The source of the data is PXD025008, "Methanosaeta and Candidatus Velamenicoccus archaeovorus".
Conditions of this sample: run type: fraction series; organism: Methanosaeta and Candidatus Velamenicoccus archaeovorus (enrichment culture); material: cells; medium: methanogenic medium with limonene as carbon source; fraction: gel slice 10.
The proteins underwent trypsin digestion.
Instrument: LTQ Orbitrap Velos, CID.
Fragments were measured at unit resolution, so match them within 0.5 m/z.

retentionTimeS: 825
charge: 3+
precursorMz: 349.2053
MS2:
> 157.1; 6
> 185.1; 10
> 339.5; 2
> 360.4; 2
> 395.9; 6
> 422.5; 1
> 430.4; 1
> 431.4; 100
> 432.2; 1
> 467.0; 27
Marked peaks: 360.4: y6^2; 395.9: y7^2 +A; 431.4: y8^2 +A; 467.0: y9^2 +A; 185.1: b2 +LA
Rank 1: LAAASSEIKR
Reliability: strong
PTMs: none; Formula: C44H80N14O15; Precursor mass error: +1.3 ppm; Explained intensity: 93%; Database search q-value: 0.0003; Precursor neutral mass: 1044.594 Da; Order taken from the database: S5-R10